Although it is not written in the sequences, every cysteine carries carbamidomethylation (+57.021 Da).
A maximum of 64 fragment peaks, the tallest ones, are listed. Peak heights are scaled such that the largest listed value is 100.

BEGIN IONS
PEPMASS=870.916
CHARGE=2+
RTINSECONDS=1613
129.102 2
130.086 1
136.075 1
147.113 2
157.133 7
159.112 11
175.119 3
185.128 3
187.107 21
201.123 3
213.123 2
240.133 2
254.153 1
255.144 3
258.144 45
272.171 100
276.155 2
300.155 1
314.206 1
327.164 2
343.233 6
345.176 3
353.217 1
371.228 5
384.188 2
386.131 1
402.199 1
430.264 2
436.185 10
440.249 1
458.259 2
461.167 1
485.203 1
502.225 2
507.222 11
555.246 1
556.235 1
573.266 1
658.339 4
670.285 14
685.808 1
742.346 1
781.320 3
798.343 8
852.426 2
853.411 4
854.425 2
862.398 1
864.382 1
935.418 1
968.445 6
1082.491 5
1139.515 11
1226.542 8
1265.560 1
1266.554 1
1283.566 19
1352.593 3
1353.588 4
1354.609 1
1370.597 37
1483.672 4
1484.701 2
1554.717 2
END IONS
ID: SVAISGSGNVAQYACEK
Probability correct: 0.99
Calculated mass: 1739.8148 Da | Matched intensity: 65% | Bond coverage: 14 of 16 | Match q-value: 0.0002 | Measured neutral mass: 1739.817 Da | Order taken from the database: S1-V2, V10-A11
Assigned peaks: 129.10 [y1-H2O]; 130.09 [y1-NH3]; 136.08 [imm Y]; 147.11 [y1]; 157.13 [AI-CO internal]; 159.11 [a2]; 185.13 [AI internal]; 187.11 [b2]; 201.12 [IS internal]; 240.13 [b3-H2O]; 258.14 [b3]; 276.16 [y2]; 343.23 [a4]; 345.18 [ISGS internal]; 353.22 [b4-H2O]; 371.23 [b4]; 430.26 [a5]; 436.19 [y3]; 440.25 [b5-H2O]; 458.26 [b5]; 507.22 [y4]; 670.29 [y5]; 685.81 [y13++]; 742.35 [y14++]; 781.32 [y6-NH3]; 798.34 [y6]; 862.40 [p-NH3++]; 968.45 [y8]; 1082.49 [y9]; 1139.52 [y10]; 1226.54 [y11]; 1265.56 [y12-H2O]; 1266.55 [y12-H2O isotope]; 1283.57 [y12]; 1352.59 [y13-H2O]; 1353.59 [y13-H2O isotope]; 1370.60 [y13]; 1483.67 [y14]; 1554.72 [y15]

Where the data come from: The proteins were cleaved with trypsin. Fragmentation = HCD.